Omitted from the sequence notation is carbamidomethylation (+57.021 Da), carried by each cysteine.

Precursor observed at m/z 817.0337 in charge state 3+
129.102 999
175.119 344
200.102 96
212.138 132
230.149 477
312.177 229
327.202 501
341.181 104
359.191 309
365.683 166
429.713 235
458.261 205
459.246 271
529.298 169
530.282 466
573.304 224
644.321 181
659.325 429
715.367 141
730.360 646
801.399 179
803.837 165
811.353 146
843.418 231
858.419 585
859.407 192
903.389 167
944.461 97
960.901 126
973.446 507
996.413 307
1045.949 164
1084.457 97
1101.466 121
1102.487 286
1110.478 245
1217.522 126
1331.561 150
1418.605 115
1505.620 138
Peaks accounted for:
mz,ion
175.119,y1 +R
312.177,y2 +H
459.246,y3 +F
530.282,y4 +A
659.325,y5 +E
730.360,y6 +A
365.683,y6^2
801.399,y7 +A
858.419,y8 +G
429.713,y8^2
973.446,y9 +D
1102.487,y10 +E
1217.522,y11 +D
1331.561,y12 +N
1505.620,y14 +SS
803.837,y15^2 +T
903.389,y17^2 +AQ
960.901,y18^2 +D
996.413,y19^2 +A
1045.949,y20^2 +V
1110.478,y21^2 +E
230.149,b2 +TK
359.191,b3 +E
458.261,b4 +V
529.298,b5 +A
644.321,b6 +D
715.367,b7 +A
843.418,b8 +Q
944.461,b9 +T
1101.466,y21-H2O^2
212.138,b2-H2O
341.181,b3-H2O
811.353,prec-NH3^3
200.102,int. AQ
Top candidate: TKEVADAQTSSNDEDGAAEAFHR
Confidence: 99%
Alternatives: none
Modified residues: none; Formula: C99H153N31O42; Theoretical neutral mass: 2448.0789 Da; Matched intensity: 80%; Bonds covered: 20 of 22; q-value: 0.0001; Order taken from the database: T1-K2

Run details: Sample from Marchantia polymorpha. Sample conditions: run type: fraction series; material: thallus with rhizoids; pooled conditions: Tak-1, Tak-2, Mpfer-1, Mpmri-1; extract: strong cation exchange fractionation; fraction: SCX fraction 7. Peptides were generated by digestion with trypsin. MS/MS on Q Exactive Plus, fragmentation by HCD.